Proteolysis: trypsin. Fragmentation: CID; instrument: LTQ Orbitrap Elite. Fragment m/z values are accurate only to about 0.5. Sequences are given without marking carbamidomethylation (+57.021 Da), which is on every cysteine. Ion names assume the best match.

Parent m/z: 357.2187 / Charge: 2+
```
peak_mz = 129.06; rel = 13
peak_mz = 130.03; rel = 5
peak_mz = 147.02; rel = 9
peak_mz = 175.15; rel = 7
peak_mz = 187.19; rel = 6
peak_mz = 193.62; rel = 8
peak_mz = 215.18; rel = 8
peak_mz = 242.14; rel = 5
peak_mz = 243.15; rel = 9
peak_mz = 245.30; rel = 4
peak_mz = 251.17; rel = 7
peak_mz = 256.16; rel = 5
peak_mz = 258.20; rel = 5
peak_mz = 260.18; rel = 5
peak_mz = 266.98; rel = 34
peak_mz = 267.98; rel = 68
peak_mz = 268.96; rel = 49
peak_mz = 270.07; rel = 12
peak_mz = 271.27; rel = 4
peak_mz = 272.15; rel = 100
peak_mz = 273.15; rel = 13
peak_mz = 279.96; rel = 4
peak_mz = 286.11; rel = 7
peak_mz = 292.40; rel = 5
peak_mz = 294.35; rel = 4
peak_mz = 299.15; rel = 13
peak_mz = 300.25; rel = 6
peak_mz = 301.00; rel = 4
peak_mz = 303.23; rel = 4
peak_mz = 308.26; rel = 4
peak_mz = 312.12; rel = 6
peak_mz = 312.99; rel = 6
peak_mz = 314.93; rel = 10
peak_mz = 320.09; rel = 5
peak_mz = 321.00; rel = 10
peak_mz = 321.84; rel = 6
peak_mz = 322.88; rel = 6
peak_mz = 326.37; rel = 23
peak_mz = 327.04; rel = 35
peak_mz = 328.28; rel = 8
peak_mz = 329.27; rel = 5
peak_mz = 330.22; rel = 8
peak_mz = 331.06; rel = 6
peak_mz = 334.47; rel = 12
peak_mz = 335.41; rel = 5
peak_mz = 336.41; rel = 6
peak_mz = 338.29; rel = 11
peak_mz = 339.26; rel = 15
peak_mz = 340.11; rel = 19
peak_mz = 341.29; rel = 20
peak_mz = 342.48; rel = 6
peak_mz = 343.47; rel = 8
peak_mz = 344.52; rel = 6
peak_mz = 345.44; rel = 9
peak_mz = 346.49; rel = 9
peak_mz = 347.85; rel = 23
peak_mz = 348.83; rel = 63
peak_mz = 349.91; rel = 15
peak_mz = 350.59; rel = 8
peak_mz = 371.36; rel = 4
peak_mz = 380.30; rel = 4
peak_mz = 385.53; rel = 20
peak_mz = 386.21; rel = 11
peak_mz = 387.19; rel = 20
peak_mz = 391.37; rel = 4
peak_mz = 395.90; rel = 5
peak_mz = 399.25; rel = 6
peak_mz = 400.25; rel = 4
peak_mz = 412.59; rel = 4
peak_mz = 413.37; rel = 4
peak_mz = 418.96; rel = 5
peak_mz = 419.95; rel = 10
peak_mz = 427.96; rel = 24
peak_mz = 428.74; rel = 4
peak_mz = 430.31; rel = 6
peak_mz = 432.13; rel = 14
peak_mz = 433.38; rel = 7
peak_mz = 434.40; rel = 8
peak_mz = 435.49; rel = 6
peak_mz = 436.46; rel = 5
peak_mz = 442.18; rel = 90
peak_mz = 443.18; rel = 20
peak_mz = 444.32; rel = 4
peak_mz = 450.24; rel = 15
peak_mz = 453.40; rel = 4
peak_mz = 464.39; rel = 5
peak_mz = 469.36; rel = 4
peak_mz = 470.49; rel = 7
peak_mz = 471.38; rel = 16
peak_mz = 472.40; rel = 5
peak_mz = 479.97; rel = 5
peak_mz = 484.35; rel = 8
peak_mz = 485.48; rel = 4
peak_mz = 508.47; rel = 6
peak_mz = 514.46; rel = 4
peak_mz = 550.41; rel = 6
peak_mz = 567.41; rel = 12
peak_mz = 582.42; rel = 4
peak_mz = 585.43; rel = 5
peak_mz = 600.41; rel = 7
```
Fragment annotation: 272.15 y2, 442.18 b5, 443.18 b5 iso1, 386.21 y4, 193.62 y4++, 215.18 b2, 175.15 y1, 600.41 y6
Call: LTIGGPR
Posterior probability: 35%
Other candidates: IGTGLPR (confidence 10%); LTVAGPR (confidence 10%)
Another sequence also explains some of the peaks.